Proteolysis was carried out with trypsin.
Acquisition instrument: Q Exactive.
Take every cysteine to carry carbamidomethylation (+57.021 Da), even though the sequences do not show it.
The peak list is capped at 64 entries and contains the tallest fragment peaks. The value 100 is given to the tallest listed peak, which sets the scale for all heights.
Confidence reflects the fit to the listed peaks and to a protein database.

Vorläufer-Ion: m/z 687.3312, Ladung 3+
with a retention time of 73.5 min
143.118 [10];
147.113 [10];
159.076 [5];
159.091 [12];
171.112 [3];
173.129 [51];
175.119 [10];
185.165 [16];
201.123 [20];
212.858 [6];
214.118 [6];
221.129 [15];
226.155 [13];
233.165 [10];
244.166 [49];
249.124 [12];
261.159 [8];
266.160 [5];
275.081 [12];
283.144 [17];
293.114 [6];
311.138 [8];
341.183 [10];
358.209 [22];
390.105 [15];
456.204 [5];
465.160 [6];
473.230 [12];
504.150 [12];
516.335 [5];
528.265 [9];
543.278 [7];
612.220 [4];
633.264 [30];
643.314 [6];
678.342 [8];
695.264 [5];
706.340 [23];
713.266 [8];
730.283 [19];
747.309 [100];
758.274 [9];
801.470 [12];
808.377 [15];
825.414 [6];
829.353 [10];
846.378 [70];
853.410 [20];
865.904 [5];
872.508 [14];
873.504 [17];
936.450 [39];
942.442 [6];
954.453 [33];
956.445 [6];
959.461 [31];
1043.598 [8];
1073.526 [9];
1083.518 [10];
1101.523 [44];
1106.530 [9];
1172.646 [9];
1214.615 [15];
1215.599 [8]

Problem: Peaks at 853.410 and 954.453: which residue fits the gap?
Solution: The difference is 101.043, which corresponds to threonine (T), residue mass 101.048.

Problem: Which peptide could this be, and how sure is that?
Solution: KIGDEYFTFLVNCDNPK
Match confidence: 99%

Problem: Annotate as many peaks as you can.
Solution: y1 at 147.113 | y2 at 244.166 | y3 at 358.209 | y5 at 633.264 | y6 at 747.309 | y7 at 846.378 | y8 at 959.461 | y9 at 1106.530 | b5 at 543.278 | b6 at 706.340 | b7 at 853.410 | b8 at 954.453 | b9 at 1101.523 | b10 at 1214.615 | y2-H2O at 226.155 | y3-NH3 at 341.183 | y6-NH3 at 730.283 | y7-NH3 at 829.353 | y8-NH3 at 942.442 | b8-H2O at 936.450 | b9-H2O at 1083.518 | a6 at 678.342 | a7 at 825.414 | a9 at 1073.526 | internal-IG-CO at 143.118 | internal-IG at 171.112 | internal-VN at 214.118 | internal-FT-CO at 221.129 | internal-FL-CO at 233.165 | internal-FT at 249.124 | internal-FL at 261.159 | internal-NC at 275.081 | internal-YF-CO at 283.144 | internal-EY at 293.114 | internal-YF at 311.138 | internal-NCD at 390.105 | internal-GDEY at 465.160 | internal-NCDN at 504.150